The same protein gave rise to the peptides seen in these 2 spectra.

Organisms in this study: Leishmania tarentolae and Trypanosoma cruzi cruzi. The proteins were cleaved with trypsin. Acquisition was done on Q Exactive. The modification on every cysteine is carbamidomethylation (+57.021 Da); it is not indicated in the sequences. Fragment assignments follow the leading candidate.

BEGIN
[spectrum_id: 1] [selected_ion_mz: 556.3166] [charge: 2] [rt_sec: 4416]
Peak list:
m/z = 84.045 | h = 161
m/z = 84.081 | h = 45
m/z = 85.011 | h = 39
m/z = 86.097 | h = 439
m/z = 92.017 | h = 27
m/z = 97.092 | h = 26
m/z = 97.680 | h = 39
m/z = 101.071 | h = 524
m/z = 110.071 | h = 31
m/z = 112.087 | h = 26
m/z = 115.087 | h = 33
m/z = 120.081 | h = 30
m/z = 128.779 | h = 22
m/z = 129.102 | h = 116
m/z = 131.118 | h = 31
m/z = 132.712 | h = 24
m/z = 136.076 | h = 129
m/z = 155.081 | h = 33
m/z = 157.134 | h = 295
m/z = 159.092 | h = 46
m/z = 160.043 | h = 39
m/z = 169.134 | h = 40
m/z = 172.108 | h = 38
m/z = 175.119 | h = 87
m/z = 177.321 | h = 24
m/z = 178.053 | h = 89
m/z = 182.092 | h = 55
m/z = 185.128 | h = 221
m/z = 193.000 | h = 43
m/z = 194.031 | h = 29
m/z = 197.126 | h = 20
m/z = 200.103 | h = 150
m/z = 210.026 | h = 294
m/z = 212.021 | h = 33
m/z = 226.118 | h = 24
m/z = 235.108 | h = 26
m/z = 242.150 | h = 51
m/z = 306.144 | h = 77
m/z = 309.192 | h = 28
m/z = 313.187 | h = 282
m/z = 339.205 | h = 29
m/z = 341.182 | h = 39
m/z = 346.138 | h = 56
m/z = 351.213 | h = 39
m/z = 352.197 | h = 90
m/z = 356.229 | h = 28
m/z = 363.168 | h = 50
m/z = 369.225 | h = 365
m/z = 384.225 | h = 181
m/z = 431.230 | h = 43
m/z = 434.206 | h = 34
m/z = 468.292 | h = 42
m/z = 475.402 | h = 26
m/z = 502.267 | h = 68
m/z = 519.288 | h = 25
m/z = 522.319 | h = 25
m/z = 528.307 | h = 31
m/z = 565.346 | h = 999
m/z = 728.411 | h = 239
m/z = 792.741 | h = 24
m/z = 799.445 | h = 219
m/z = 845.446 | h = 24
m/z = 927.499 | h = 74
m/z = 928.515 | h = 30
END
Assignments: [(175.119, "y1"), (369.225, "y3"), (468.292, "y4"), (565.346, "y5"), (728.411, "y6"), (799.445, "y7"), (927.499, "y8"), (185.128, "b2"), (313.187, "b3"), (384.225, "b4"), (351.213, "y3-H2O"), (352.197, "y3-NH3"), (157.134, "a2"), (356.229, "a4"), (172.108, "internal-QA-CO"), (200.103, "internal-QA"), (235.108, "internal-AY"), (242.150, "internal-LQ"), (363.168, "internal-QAY"), (431.230, "internal-AYPV"), (84.045, "imm Q-NH3"), (86.097, "imm L/I"), (101.071, "imm Q"), (112.087, "imm R-NH3"), (136.076, "imm Y")]
Shortlist:
1. ALQAYPVPPR - 99%

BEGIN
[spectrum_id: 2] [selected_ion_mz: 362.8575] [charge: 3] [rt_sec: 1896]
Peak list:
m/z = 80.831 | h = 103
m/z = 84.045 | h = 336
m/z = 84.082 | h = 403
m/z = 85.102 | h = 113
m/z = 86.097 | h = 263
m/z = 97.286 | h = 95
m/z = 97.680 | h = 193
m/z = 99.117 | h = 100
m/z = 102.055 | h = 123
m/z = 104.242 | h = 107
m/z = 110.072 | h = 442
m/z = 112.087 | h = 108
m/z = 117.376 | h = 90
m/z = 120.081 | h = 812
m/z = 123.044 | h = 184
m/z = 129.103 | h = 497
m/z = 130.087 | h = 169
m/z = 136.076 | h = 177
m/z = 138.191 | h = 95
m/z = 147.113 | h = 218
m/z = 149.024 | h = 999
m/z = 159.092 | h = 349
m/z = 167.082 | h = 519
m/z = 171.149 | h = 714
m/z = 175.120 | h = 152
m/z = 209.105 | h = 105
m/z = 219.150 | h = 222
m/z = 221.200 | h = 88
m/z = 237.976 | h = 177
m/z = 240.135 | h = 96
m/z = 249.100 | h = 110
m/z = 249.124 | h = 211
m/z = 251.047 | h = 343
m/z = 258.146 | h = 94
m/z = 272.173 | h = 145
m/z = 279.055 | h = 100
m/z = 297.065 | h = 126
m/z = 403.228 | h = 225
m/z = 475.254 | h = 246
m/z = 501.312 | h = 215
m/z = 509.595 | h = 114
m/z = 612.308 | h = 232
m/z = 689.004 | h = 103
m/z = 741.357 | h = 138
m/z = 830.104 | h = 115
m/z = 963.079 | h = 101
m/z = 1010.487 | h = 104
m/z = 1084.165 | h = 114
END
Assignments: [(147.113, "y1"), (741.357, "y6"), (475.254, "b4"), (612.308, "b5"), (129.103, "y1-H2O"), (130.087, "y1-NH3"), (258.146, "y2-H2O"), (171.149, "a2"), (84.045, "imm E-H2O"), (84.082, "imm K-NH3"), (102.055, "imm E"), (110.072, "imm H"), (120.081, "imm F")]
Shortlist:
1. VVFEHAQEK - 99%

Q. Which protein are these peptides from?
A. Uncharacterized protein (LtaPh_2807600, A0A640KKH6, Leishmania tarentolae).

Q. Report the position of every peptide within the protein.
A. ALQAYPVPPR (12-21), VVFEHAQEK (117-125).

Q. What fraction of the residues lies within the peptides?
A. The protein has 185 residues and they cover 19 of them (10%).